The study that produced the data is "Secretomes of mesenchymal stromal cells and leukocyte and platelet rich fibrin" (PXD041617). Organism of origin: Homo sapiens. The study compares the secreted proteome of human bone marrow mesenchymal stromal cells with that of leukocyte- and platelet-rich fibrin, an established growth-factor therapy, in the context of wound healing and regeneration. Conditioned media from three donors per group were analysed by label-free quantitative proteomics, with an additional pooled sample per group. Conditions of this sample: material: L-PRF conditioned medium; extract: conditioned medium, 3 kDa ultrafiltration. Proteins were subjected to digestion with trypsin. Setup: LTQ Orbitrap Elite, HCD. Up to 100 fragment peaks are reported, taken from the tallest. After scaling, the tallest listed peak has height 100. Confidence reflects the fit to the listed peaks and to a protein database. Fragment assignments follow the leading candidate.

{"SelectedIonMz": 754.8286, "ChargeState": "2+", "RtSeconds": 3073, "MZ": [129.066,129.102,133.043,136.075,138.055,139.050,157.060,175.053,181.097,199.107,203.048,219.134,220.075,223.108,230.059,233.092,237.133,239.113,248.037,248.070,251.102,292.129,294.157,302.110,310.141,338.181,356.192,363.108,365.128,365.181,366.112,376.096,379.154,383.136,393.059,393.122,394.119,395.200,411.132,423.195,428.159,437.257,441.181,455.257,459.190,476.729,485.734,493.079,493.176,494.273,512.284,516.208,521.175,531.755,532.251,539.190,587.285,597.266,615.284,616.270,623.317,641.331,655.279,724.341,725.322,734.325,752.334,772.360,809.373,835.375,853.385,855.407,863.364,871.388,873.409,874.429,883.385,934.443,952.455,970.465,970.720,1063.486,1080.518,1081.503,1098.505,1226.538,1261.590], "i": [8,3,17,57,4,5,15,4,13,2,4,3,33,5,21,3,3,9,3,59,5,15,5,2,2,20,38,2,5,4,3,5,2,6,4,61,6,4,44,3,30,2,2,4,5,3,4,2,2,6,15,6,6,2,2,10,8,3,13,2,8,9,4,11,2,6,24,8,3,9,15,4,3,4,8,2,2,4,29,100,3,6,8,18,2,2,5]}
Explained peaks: 219.13 = y2 +TV | 356.19 = y3 +H | 455.26 = y4 +V | 512.28 = y5 +G | 641.33 = y6 +E | 772.36 = y7 +M | 873.41 = y8 +T | 970.47 = y9 +P | 485.73 = y9²⁺ | 1098.51 = y10 +Q | 1261.59 = y11 +Y | 248.07 = b2 +C[Carbamidomethyl]S | 411.13 = b3 +Y | 539.19 = b4 +Q | 338.18 = y3-H2O | 437.26 = y4-H2O | 494.27 = y5-H2O | 623.32 = y6-H2O | 855.41 = y8-H2O | 952.46 = y9-H2O | 476.73 = y9-H2O²⁺ | 1080.52 = y10-H2O | 1081.50 = y10-NH3 | 230.06 = b2-H2O | 393.12 = b3-H2O | 521.18 = b4-H2O | 133.04 = a1 | 220.08 = a2 | 383.14 = a3 | 181.10 = int. PT-H2O | 199.11 = int. PT | 223.11 = int. SY-CO | 233.09 = int. SY-H2O | 237.13 = int. VH | 239.11 = int. HT | 251.10 = int. SY | 292.13 = int. YQ | 294.16 = int. GVH | 395.20 = int. GVHT | 423.20 = int. EGVH | 459.19 = int. PTME | 516.21 = int. PTMEG | 615.28 = int. PTMEGV | 136.08 = imm(Y)
Candidate: C[Carbamidomethyl]SYQPTMEGVHTV
Probability correct: 99%
Formula: C63H97N17O22S2
Theoretical neutral mass: 1507.6436 Da
Precursor error: -0.6 ppm
Cleavages seen: 10 of 12
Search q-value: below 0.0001
Taxon: Homo sapiens
Measured neutral mass: 1507.643 Da
Order taken from the database: C1-S2, T12-V13